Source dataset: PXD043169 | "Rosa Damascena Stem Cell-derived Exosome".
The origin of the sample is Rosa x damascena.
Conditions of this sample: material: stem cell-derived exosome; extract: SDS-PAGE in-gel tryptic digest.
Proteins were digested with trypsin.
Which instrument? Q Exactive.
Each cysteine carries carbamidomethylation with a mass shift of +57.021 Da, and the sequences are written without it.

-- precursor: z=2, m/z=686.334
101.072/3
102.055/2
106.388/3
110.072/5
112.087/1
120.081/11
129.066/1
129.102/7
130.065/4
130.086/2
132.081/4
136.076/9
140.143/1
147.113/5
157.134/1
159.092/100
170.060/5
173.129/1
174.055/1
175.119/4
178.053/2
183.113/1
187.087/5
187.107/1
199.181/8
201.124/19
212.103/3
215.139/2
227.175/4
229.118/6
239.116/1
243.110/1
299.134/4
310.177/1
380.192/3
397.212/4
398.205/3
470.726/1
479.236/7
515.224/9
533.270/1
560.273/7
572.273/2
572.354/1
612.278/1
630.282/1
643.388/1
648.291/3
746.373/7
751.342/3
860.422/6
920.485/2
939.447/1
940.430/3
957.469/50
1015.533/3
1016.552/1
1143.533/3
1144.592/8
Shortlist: {"DLWPNSVYSYK": "99%"}
Modifications: none
Share of listed intensity explained: 70%
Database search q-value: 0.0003
Residues the ladder does not order: D1-L2, S6-V7
Peak assignments: y1-18 at 129.102; y1-17 at 130.086; Y immonium at 136.076; y1 at 147.113; W immonium at 159.092; int. SV at 187.107; a2 at 201.124; int. PN at 212.103; b2 at 229.118; int. PNS at 299.134; y2 at 310.177; y3 at 397.212; int. PNSV at 398.205; y8-17(2+) at 470.726; y8(2+) at 479.236; y4 at 560.273; y9(2+) at 572.273; y6 at 746.373; y7 at 860.422; y8-18 at 939.447; y8-17 at 940.430; y8 at 957.469; y9 at 1143.533